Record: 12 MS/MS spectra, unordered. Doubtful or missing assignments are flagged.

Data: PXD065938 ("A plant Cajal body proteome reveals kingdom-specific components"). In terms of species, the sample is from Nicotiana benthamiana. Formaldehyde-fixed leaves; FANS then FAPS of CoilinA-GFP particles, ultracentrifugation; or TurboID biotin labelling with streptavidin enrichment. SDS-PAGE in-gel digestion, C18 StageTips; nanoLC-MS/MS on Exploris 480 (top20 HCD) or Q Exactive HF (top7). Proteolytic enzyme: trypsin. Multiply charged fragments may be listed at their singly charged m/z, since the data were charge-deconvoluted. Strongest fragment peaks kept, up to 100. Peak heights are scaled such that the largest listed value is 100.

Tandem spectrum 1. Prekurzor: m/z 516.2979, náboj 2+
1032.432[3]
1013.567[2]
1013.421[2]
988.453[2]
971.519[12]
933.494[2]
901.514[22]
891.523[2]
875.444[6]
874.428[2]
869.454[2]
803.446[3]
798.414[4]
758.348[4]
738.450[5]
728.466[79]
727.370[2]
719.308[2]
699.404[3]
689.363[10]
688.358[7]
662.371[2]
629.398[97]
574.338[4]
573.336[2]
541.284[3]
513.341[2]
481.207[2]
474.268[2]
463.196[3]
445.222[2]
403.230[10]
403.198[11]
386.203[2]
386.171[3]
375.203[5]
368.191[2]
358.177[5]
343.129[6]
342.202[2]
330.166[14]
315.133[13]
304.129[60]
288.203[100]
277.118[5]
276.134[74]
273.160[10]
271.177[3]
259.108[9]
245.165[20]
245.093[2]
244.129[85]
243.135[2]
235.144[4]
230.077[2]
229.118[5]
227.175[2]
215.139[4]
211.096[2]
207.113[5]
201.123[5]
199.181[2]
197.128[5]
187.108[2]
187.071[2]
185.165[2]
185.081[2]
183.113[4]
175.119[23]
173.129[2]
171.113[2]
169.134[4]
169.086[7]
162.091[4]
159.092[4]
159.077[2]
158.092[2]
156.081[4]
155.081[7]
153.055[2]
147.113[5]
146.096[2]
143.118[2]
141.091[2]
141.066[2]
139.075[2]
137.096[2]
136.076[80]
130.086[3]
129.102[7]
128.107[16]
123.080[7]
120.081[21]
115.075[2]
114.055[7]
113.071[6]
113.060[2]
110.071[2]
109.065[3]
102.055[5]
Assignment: (+26.02)-NYVLIDIR
Est. probability: 85%
Other possibilities: none in contention
Ions assigned: 113.07 is a1 | 136.08 is imm Y | 141.07 is b1 | 158.09 is y1-NH3 | 175.12 is y1 | 199.18 is int LI-CO | 201.12 is int ID-CO | 227.18 is int LI | 229.12 is int ID | 271.18 is y2-NH3 | 276.13 is a2 | 288.20 is y2 | 304.13 is b2 | 342.20 is int LID | 375.20 is a3 | 386.17 is b3-NH3 | 386.20 is y3-NH3 | 403.20 is b3 | 403.23 is y3 | 629.40 is y5 | 727.37 is b6-NH3 | 728.47 is y6 | 891.52 is y7

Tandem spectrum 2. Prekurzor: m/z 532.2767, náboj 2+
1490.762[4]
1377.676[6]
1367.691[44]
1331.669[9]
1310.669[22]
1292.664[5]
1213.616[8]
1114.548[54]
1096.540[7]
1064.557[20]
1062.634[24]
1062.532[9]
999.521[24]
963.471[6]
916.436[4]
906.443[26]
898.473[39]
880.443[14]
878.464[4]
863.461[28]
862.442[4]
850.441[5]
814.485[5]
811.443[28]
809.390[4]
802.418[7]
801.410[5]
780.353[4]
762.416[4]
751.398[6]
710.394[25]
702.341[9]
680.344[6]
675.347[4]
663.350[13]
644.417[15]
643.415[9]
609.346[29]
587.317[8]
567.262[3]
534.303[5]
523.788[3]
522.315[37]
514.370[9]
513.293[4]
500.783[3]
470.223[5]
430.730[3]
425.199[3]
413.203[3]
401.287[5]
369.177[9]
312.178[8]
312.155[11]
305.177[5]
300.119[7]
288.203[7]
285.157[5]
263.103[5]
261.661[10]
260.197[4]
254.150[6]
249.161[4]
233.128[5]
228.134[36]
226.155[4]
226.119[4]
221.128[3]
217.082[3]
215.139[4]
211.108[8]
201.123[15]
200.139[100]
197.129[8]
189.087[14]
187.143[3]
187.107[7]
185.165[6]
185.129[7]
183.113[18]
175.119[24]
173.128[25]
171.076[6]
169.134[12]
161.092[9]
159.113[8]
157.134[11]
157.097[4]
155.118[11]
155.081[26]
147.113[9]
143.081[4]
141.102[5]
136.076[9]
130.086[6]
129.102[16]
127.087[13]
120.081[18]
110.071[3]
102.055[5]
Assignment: VGPEIC(+57.02)M(+15.99)LK isolated at M+1
Est. probability: 85%
Other possibilities: none in contention
Ions assigned: 102.06 is imm E | 129.10 is a2 | 130.09 is y1-NH3 | 147.11 is y1 | 157.10 is b2 | 226.16 is a3 | 254.15 is b3 | 260.20 is y2 | 567.26 is y4 | 680.34 is y5 | 809.39 is y6 | 906.44 is y7 | 963.47 is y8 | 1062.53 is precursor

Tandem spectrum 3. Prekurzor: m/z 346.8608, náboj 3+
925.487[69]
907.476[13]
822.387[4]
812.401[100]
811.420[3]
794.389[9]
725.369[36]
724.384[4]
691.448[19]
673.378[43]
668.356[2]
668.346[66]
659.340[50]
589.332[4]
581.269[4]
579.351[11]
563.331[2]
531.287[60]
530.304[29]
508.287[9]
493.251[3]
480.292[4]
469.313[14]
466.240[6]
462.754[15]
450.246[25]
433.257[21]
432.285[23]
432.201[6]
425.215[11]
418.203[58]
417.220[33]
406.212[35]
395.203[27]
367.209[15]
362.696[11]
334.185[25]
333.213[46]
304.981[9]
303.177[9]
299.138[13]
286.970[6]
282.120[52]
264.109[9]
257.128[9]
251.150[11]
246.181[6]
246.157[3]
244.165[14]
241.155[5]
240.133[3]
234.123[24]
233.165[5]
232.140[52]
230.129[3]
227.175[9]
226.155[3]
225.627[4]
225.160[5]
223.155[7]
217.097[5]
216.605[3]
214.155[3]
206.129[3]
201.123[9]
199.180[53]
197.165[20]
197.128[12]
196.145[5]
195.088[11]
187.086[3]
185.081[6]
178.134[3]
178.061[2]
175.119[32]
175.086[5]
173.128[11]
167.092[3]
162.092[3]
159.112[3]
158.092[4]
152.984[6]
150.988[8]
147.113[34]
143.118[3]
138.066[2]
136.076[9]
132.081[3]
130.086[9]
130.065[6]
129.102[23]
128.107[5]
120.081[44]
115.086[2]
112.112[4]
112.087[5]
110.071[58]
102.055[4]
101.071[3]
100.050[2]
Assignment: ILSGHLAN(+0.98)GR
Est. probability: 95%
Other possibilities: none in contention
Ions assigned: 110.07 is imm H | 112.09 is imm R-NH3 | 158.09 is y1-NH3 | 175.12 is y1 | 199.18 is a2 | 227.18 is b2 | 232.14 is y2 | 264.11 is int SGH-H2O | 282.12 is int SGH | 395.20 is int LSGH | 418.20 is y4 | 480.29 is a5 | 508.29 is b5 | 531.29 is y5 | 668.35 is y6 | 725.37 is y7 | 794.39 is y8-H2O | 812.40 is y8 | 907.48 is y9-H2O | 925.49 is y9

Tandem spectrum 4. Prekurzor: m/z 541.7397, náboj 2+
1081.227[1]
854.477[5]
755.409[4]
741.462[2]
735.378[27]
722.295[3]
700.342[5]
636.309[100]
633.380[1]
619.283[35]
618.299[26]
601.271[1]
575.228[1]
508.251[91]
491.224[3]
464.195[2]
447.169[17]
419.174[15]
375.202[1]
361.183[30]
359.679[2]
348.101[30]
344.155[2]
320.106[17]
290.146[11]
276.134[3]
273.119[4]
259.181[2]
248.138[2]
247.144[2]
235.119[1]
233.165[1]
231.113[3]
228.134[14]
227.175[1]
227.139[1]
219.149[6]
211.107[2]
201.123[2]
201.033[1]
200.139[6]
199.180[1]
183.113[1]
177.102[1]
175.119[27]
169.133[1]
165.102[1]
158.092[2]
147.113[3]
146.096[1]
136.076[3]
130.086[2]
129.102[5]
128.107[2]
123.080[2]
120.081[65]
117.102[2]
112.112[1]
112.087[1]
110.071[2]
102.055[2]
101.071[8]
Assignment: C(+39.99)GFVQFADR
Est. probability: 75%
Other possibilities: none in contention
Ions assigned: 101.07 is imm Q | 112.09 is imm R-NH3 | 120.08 is imm F | 158.09 is y1-NH3 | 175.12 is y1 | 200.14 is int VQ-CO | 201.03 is b2 | 219.15 is int FV-CO | 228.13 is int VQ | 247.14 is int FV | 248.14 is int QF-CO | 273.12 is y2-NH3 | 276.13 is int QF | 290.15 is y2 | 320.11 is a3 | 344.16 is y3-NH3 | 348.10 is b3 | 359.68 is y6-NH3(2+) | 361.18 is y3 | 375.20 is int FVQ | 419.17 is a4 | 447.17 is b4 | 491.22 is y4-NH3 | 508.25 is y4 | 575.23 is b5 | 618.30 is y5-H2O | 619.28 is y5-NH3 | 636.31 is y5 | 722.30 is b6 | 735.38 is y6

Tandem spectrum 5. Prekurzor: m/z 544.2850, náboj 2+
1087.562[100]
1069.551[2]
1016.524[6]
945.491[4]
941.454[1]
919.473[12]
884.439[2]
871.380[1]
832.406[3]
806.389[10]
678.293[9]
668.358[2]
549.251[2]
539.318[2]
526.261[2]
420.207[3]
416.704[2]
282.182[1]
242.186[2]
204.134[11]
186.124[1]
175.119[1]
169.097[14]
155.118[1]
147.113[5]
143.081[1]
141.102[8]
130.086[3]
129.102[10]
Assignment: (+26.02)-AAIKEESEGK
Est. probability: 50%
Other possibilities: none in contention
Ions assigned: 129.10 is y1-H2O | 130.09 is y1-NH3 | 141.10 is a2 | 147.11 is y1 | 169.10 is b2 | 186.12 is y2-H2O | 204.13 is y2 | 282.18 is b3 | 420.21 is y4 | 539.32 is b5 | 549.25 is y5 | 668.36 is b6 | 678.29 is y6 | 806.39 is y7 | 884.44 is b8 | 919.47 is y8 | 941.45 is b9 | 1087.56 is precursor

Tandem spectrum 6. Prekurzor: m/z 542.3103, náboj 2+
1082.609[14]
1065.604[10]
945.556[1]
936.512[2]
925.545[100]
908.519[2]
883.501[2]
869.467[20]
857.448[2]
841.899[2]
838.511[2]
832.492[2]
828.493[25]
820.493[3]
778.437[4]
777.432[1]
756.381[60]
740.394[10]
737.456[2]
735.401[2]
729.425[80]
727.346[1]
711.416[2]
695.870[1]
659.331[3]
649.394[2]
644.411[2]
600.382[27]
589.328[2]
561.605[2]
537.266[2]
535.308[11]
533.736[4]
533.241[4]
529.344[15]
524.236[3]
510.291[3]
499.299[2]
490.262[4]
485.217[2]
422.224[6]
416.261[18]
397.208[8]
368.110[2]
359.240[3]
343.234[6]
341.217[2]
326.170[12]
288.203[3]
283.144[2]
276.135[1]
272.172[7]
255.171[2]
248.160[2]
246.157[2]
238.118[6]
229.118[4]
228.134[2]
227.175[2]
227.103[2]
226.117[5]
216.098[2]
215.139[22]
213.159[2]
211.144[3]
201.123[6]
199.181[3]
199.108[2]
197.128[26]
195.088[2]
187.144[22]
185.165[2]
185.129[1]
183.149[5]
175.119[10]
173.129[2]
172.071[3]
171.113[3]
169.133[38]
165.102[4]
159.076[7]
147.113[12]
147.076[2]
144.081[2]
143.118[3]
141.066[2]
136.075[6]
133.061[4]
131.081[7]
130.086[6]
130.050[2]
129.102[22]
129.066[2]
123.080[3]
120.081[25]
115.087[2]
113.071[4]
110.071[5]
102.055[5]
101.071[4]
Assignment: GTPVEALGIAR
Est. probability: 99%
Other possibilities: none in contention
Ions assigned: 102.06 is imm E | 131.08 is a2 | 141.07 is b2-H2O | 159.08 is b2 | 175.12 is y1 | 228.13 is a3 | 238.12 is b3-H2O | 246.16 is y2 | 326.17 is int PVE | 359.24 is y3 | 397.21 is int PVEA | 416.26 is y4 | 510.29 is int PVEAL | 529.34 is y5 | 537.27 is b6-H2O | 600.38 is y6 | 711.42 is y7-H2O | 729.43 is y7 | 828.49 is y8 | 908.52 is y9-NH3 | 925.55 is y9

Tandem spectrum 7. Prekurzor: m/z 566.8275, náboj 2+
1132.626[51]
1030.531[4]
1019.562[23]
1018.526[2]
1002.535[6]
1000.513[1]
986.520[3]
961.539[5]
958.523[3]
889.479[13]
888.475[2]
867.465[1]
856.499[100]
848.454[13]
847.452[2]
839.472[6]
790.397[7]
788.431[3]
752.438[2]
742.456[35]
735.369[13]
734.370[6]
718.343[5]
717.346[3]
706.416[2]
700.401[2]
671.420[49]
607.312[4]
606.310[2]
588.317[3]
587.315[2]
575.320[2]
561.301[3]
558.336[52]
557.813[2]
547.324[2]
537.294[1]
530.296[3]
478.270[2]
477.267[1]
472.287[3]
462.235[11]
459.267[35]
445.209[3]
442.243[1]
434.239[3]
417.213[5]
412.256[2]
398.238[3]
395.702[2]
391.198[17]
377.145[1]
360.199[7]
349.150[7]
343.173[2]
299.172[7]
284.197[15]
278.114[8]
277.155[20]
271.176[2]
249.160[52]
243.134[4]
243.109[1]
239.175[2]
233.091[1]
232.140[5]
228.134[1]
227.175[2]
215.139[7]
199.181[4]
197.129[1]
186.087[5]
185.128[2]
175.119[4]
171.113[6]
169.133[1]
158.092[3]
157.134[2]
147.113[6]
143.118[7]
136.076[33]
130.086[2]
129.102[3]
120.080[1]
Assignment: IYNALVVQGR
Est. probability: 99%
Other possibilities: none in contention
Ions assigned: 136.08 is imm Y | 157.13 is int AL-CO | 158.09 is y1-NH3 | 175.12 is y1 | 185.13 is int AL | 186.09 is int NA | 228.13 is int VQ | 232.14 is y2 | 249.16 is a2 | 277.16 is b2 | 278.11 is int YN | 284.20 is int ALV | 299.17 is int NAL | 343.17 is y3-NH3 | 349.15 is int YNA | 360.20 is y3 | 391.20 is b3 | 398.24 is int NALV | 434.24 is a4 | 442.24 is y4-NH3 | 445.21 is b4-NH3 | 459.27 is y4 | 462.24 is b4 | 547.32 is a5 | 558.34 is y5 | 575.32 is b5 | 671.42 is y6 | 742.46 is y7 | 839.47 is y8-NH3 | 856.50 is y8 | 1002.54 is y9-NH3 | 1019.56 is y9

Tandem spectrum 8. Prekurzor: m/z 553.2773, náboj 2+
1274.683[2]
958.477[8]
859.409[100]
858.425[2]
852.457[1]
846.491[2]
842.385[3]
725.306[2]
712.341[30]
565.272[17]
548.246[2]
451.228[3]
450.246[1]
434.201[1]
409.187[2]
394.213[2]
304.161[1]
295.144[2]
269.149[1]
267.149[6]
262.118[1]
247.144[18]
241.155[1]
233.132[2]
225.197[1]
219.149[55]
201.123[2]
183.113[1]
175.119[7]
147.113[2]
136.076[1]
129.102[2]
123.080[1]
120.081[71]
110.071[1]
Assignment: FVFFNFQ(+0.98)R
Est. probability: 99%
Other possibilities: none in contention
Ions assigned: 120.08 is imm F | 175.12 is y1 | 219.15 is a2 | 247.14 is b2 | 262.12 is int FN | 267.15 is int FF-CO | 295.14 is int FF | 304.16 is y2 | 394.21 is b3 | 409.19 is int FFN | 434.20 is y3-NH3 | 451.23 is y3 | 548.25 is y4-NH3 | 565.27 is y4 | 712.34 is y5 | 842.39 is y6-NH3 | 859.41 is y6 | 958.48 is y7

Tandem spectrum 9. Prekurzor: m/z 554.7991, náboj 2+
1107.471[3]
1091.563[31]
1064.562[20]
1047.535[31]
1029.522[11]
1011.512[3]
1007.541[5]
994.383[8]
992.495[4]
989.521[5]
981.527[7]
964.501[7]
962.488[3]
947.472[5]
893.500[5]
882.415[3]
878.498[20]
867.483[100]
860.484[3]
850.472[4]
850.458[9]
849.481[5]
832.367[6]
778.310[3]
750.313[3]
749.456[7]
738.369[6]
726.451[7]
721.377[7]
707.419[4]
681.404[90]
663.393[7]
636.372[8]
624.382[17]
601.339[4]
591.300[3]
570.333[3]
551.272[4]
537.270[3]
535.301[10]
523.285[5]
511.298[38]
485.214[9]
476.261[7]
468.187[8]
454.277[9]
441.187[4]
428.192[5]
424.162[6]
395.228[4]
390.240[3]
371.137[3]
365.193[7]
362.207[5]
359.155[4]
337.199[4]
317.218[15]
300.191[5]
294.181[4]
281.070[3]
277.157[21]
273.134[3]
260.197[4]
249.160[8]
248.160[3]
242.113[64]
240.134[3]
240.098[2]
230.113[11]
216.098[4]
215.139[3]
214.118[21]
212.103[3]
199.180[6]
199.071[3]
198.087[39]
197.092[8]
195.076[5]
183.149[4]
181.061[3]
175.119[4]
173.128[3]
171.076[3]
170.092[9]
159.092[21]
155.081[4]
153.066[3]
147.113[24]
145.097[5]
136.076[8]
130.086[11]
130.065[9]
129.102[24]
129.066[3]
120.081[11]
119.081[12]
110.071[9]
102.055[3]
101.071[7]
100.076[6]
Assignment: (+26.02)-TNWGIGHGLK
Est. probability: 70%
Other possibilities: none in contention
Ions assigned: 100.08 is a1 | 110.07 is imm H | 129.10 is y1-H2O | 130.09 is y1-NH3 | 147.11 is y1 | 159.09 is imm W | 214.12 is a2 | 242.11 is b2 | 260.20 is y2 | 300.19 is y3-NH3 | 317.22 is y3 | 365.19 is int GIGH | 428.19 is b3 | 454.28 is y4 | 468.19 is b4-NH3 | 485.21 is b4 | 511.30 is y5 | 624.38 is y6 | 681.40 is y7 | 832.37 is b8-NH3 | 850.46 is y8-NH3 | 867.48 is y8 | 962.49 is b9 | 964.50 is y9-NH3 | 981.53 is y9

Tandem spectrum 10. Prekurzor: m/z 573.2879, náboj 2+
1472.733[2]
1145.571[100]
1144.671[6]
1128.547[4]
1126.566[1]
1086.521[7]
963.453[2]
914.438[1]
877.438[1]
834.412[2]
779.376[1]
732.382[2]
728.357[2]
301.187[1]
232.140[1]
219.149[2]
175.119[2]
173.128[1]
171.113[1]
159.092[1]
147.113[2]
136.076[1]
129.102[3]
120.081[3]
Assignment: (+26.02)-RESESLWGR
Est. probability: 35%
Other possibilities: none in contention
Ions assigned: 159.09 is imm W | 175.12 is y1 | 232.14 is y2 | 728.36 is b6 | 834.41 is y7 | 914.44 is b7 | 963.45 is y8 | 1145.57 is precursor

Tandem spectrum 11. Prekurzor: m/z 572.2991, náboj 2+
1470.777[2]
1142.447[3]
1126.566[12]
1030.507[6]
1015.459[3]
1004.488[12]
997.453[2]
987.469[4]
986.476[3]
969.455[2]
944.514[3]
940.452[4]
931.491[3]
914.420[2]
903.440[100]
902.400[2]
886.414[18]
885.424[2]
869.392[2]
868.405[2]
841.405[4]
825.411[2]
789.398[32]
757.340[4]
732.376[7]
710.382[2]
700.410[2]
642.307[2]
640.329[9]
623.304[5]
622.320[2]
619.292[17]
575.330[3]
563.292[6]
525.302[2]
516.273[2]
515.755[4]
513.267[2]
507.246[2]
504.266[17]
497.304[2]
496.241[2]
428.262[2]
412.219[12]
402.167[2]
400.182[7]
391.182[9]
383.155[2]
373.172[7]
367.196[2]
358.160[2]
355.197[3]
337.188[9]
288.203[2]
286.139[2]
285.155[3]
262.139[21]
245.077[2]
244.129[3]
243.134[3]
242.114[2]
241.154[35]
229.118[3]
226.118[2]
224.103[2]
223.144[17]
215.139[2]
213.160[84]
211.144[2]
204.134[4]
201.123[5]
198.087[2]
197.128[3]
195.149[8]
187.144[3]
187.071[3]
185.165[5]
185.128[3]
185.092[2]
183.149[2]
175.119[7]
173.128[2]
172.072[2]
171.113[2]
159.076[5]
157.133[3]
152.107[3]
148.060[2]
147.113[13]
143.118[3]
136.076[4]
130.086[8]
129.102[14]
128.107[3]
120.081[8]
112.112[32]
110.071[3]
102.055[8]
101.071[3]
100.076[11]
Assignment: (+26.02)-ITNGLDLEDK
Est. probability: 80%
Other possibilities: none in contention
Ions assigned: 102.06 is imm E | 112.11 is a1 | 129.10 is y1-H2O | 130.09 is y1-NH3 | 143.12 is int GL-CO | 147.11 is y1 | 171.11 is int GL | 172.07 is int NG | 201.12 is int LD-CO | 213.16 is a2 | 215.14 is int LE-CO | 223.14 is b2-H2O | 229.12 is int LD | 241.15 is b2 | 243.13 is int LE | 244.13 is y2-H2O | 245.08 is int ED | 262.14 is y2 | 285.16 is int NGL | 286.14 is int GLD | 337.19 is b3-H2O | 355.20 is b3 | 358.16 is int DLE | 373.17 is y3-H2O | 391.18 is y3 | 400.18 is int NGLD | 412.22 is b4 | 497.30 is a5 | 504.27 is y4 | 525.30 is b5 | 563.29 is precursor-H2O(2+) | 619.29 is y5 | 622.32 is b6-H2O | 623.30 is b6-NH3 | 640.33 is b6 | 732.38 is y6 | 789.40 is y7 | 885.42 is y8-H2O | 886.41 is y8-NH3 | 903.44 is y8 | 986.48 is y9-H2O | 987.47 is y9-NH3 | 1004.49 is y9

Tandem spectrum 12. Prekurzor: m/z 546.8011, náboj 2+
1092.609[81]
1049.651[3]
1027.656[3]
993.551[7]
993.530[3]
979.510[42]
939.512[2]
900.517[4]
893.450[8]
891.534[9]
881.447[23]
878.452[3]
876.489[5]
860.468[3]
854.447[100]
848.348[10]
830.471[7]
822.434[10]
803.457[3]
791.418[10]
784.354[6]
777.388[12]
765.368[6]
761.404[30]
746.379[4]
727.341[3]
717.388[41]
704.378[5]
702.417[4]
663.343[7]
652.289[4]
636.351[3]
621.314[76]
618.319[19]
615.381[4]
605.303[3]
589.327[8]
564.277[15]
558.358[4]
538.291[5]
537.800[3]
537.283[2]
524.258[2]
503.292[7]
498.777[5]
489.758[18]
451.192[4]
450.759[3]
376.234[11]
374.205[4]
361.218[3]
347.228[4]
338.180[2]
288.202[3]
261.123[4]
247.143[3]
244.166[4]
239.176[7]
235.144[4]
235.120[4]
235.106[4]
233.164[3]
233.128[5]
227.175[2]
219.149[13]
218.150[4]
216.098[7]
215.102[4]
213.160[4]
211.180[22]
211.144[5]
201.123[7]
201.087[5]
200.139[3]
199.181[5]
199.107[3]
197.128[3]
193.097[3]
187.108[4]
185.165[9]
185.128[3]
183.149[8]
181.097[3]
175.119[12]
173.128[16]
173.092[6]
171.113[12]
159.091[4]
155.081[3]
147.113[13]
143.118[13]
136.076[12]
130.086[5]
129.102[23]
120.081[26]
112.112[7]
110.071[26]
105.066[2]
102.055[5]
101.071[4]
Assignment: LPYLQC(+57.02)VAK isolated at M+1
Est. probability: 35%
Other possibilities: LPYIQC(+57.02)VAK isolated at M+1 (prob. 35%)
Mass alone cannot separate the I and L versions.
Ions assigned, assuming the first: 101.07 is imm Q | 129.10 is y1-H2O | 130.09 is y1-NH3 | 136.08 is imm Y | 147.11 is y1 | 183.15 is a2 | 200.14 is y2-H2O | 201.12 is y2-NH3 | 211.14 is b2 | 218.15 is y2 | 374.21 is b3 | 489.76 is y8(2+) | 605.30 is y5 | 881.45 is y7